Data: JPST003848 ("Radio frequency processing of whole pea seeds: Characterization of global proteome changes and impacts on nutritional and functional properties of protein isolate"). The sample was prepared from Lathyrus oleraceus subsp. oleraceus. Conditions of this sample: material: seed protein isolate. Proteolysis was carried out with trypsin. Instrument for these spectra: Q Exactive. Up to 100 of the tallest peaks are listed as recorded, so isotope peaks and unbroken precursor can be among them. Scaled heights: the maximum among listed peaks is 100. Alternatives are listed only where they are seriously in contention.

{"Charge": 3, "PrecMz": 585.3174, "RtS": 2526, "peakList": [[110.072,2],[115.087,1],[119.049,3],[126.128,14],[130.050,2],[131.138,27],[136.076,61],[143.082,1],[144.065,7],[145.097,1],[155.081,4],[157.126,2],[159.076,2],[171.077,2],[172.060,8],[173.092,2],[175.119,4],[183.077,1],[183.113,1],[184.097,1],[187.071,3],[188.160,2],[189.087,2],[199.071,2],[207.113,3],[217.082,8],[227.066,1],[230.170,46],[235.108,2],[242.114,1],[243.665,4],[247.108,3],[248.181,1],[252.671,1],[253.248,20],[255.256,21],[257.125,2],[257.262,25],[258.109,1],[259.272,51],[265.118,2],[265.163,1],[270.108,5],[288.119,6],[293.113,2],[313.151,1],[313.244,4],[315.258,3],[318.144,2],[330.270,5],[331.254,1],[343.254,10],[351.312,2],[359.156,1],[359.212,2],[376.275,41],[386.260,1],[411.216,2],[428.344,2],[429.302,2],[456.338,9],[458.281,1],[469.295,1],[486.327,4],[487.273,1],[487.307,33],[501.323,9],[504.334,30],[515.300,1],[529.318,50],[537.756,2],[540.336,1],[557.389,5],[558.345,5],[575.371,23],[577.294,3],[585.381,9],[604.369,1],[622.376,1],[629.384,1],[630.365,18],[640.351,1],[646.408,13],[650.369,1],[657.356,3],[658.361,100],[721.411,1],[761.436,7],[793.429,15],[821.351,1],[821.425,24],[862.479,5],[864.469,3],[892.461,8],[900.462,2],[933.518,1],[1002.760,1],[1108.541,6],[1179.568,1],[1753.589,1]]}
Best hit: [+229.1629]-AK[+100.0160]EYATDAAQK[+229.1629]
Conf.: 0.90
Mods: a TMT 6/10/11-plex tag on the N-terminus, succinylation on K2 and a TMT 6/10/11-plex tag on K11; Chemical formula: C71[13C]8H126N16[15N]2O26; Monoisotopic mass: 1752.9300 Da; Mass error: +0.2 ppm; Intensity explained: 71%; Bonds covered: 9 of 10; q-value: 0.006; Protein's organism: Pisum sativum; Neutral mass: 1752.930 Da; Order not fixed by the main ion series: A1-K2
Annotation: 115.087 int(AA-CO), 126.128 reporter, 131.138 reporter, 136.076 immonium Y, 143.082 int(AA), 145.097 int(AT-CO), 155.081 int(AT-H2O), 159.076 int(DA-CO), 173.092 int(AT), 187.071 int(DA), 189.087 int(TD-CO), 199.071 int(TD-H2O), 207.113 int(YA-CO), 217.082 int(TD), 230.170 intact tag, 235.108 int(YA), 252.671 y2++, 258.109 int(DAA), 265.118 int(EY-CO), 265.163 b2++, 270.108 int(ATD-H2O), 288.119 int(ATD), 293.113 int(EY), 359.156 int(ATDA), 376.275 y1, 411.216 b4++, 486.327 y2-H2O, 487.307 y2-NH3, 501.323 a2, 504.334 y2, 529.318 b2, 558.345 y3-NH3, 575.371 y3, 629.384 y4-NH3, 630.365 a3, 640.351 b3-H2O, 646.408 y4, 658.361 b3, 761.436 y5, 793.429 a4, 821.425 b4, 862.479 y6, 864.469 a5, 892.461 b5, 933.518 y7, 1108.541 b7, 1179.568 b8